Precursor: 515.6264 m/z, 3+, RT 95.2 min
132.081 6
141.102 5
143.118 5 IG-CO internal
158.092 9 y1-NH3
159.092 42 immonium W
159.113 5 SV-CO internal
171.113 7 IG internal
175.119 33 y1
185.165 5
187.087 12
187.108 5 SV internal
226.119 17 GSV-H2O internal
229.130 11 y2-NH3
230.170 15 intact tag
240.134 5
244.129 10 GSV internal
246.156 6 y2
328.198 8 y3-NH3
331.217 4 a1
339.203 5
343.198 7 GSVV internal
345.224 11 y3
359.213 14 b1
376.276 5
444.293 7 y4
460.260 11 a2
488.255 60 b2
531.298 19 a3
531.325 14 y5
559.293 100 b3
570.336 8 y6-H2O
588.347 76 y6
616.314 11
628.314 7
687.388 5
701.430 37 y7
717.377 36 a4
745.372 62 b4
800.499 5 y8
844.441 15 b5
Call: [+229.1629]-EEAWVIGSVVAR, almost certain, 99%
Calculated mass: 1543.8561 Da | Error: +0.8 ppm | Source protein: Trifunctional purine biosynthetic protein adenosine-3 (GART, P22102) | Protein positions: 758-769

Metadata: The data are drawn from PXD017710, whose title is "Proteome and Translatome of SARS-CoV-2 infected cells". The biological material was derived from Homo sapiens. Experimental condition: run type: fraction series; material: cells; fraction: 4. Enzymatic digestion was performed using trypsin. The peptide ions were fragmented by HCD; the mass spectrometer was Q Exactive HF.